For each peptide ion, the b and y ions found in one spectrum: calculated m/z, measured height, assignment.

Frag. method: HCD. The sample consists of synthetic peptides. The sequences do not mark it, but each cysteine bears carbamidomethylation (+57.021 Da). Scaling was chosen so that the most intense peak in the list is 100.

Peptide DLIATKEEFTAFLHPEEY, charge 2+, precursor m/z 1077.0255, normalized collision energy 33
182.08 -> I=9 y1+,
229.12 -> I=75 b2+,
311.12 -> I=10 y2+,
342.20 -> I=63 b3+,
413.24 -> I=29 b4+,
440.17 -> I=4 y3+,
514.29 -> I=12 b5+,
537.22 -> I=100 y4+,
574.80 -> I=2 b10++,
610.31 -> I=1 b11++,
642.38 -> I=1 b6+,
674.28 -> I=28 y5+,
771.42 -> I=12 b7+,
787.36 -> I=6 y6+,
808.92 -> I=5 b14++,
820.39 -> I=7 y13++,
870.91 -> I=4 y14++,
900.47 -> I=9 b8+,
906.43 -> I=4 y15++,
921.97 -> I=3 b16++,
934.43 -> I=8 y7+,
962.97 -> I=2 y16++,
986.49 -> I=3 b17++,
1005.47 -> I=7 y8+,
1047.54 -> I=3 b9+,
1106.52 -> I=7 y9+,
1148.58 -> I=1 b10+,
1219.62 -> I=4 b11+,
1253.58 -> I=6 y10+,
1366.69 -> I=2 b12+,
1382.63 -> I=4 y11+,
1479.77 -> I=2 b13+,
1511.67 -> I=3 y12+

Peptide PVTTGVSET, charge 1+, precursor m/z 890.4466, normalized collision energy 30
197.13 -> I=54 b2+,
249.11 -> I=3 y2+,
298.18 -> I=84 b3+,
336.14 -> I=18 y3+,
399.22 -> I=35 b4+,
435.21 -> I=4 y4+,
456.25 -> I=100 b5+,
492.23 -> I=6 y5+,
555.31 -> I=94 b6+,
593.28 -> I=22 y6+,
642.35 -> I=32 b7+,
694.33 -> I=20 y7+,
771.39 -> I=22 b8+

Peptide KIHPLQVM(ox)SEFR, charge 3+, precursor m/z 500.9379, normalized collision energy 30
175.12 -> I=13 y1+,
242.19 -> I=6 b2+,
295.19 -> I=9 b5++,
322.19 -> I=47 y2+,
343.15 -> I=7 y5++,
359.22 -> I=39 b6++,
379.25 -> I=59 b3+,
392.69 -> I=9 y6++,
408.76 -> I=15 b7++,
451.23 -> I=16 y3+,
456.72 -> I=1 y7++,
476.30 -> I=3 b4+,
482.28 -> I=5 b8++,
513.26 -> I=1 y8++,
538.26 -> I=100 y4+,
561.78 -> I=35 y9++,
589.38 -> I=22 b5+,
630.31 -> I=4 y10++,
685.30 -> I=67 y5+,
717.44 -> I=30 b6+,
784.37 -> I=39 y6+,
816.51 -> I=14 b7+,
912.42 -> I=21 y7+,
1025.51 -> I=5 y8+,
1122.56 -> I=4 y9+

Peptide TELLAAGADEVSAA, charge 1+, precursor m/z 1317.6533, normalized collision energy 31
231.10 -> I=51 b2+,
344.18 -> I=100 b3+,
457.27 -> I=45 b4+,
528.30 -> I=55 b5+,
599.34 -> I=44 b6+,
656.36 -> I=45 b7+,
727.40 -> I=40 b8+,
790.36 -> I=8 y9+,
842.43 -> I=28 b9+,
971.47 -> I=32 b10+,
1070.54 -> I=12 b11+

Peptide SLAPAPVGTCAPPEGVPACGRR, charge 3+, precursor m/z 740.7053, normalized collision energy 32
175.12 -> I=10 y1+,
201.12 -> I=47 b2+,
272.16 -> I=14 b3+,
358.68 -> I=6 y6++,
369.21 -> I=4 b4+,
436.73 -> I=5 y8++,
440.25 -> I=2 b5+,
598.30 -> I=31 y11++,
633.82 -> I=8 y12++,
713.84 -> I=16 y13++,
716.36 -> I=9 y6+,
764.36 -> I=18 y14++,
792.87 -> I=88 y15++,
842.41 -> I=23 y16++,
872.45 -> I=7 y8+,
890.93 -> I=100 y17++,
926.45 -> I=26 y18++,
974.98 -> I=96 y19++,
1001.49 -> I=5 y9+,
1010.50 -> I=22 y20++,
1195.60 -> I=5 y11+,
1266.64 -> I=3 y12+

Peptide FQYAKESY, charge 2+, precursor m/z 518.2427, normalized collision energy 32
182.08 -> I=35 y1+,
269.11 -> I=19 y2+,
276.13 -> I=96 b2+,
398.16 -> I=5 y3+,
439.20 -> I=10 b3+,
510.23 -> I=6 b4+,
526.25 -> I=59 y4+,
597.29 -> I=52 y5+,
760.35 -> I=100 y6+,
767.37 -> I=4 b6+,
854.40 -> I=8 b7+,
888.41 -> I=7 y7+

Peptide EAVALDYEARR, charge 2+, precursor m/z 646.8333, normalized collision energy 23
175.12 -> I=23 y1+,
201.09 -> I=15 b2+,
300.16 -> I=25 b3+,
347.69 -> I=52 y5++,
371.19 -> I=15 b4+,
402.26 -> I=17 y3+,
484.28 -> I=11 b5+,
497.26 -> I=8 y8++,
546.79 -> I=10 y9++,
582.31 -> I=42 y10++,
599.30 -> I=56 b6+,
694.36 -> I=100 y5+,
809.39 -> I=12 y6+,
993.51 -> I=13 y8+,
1118.55 -> I=22 b10+

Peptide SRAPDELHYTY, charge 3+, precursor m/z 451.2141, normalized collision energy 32
182.08 -> I=69 y1+,
244.14 -> I=16 b2+,
264.13 -> I=3 b5++,
283.13 -> I=4 y2+,
315.18 -> I=45 b3+,
328.65 -> I=2 b6++,
385.20 -> I=2 b7++,
453.73 -> I=84 b8++,
527.26 -> I=46 b5+,
535.26 -> I=16 b9++,
583.25 -> I=3 y4+,
585.78 -> I=10 b10++,
656.30 -> I=52 b6+,
696.34 -> I=2 y5+,
769.38 -> I=100 b7+,
906.44 -> I=13 b8+

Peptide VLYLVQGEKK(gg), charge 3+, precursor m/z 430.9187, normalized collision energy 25
213.16 -> I=88 b2+,
261.16 -> I=49 y1+,
352.19 -> I=10 y5++,
376.22 -> I=39 b3+,
389.25 -> I=11 y2+,
401.72 -> I=32 y6++,
458.27 -> I=12 y7++,
489.31 -> I=19 b4+,
518.29 -> I=30 y3+,
539.80 -> I=44 y8++,
575.31 -> I=100 y4+,
596.34 -> I=8 y9++,
703.37 -> I=58 y5+,
802.44 -> I=94 y6+,
915.53 -> I=14 y7+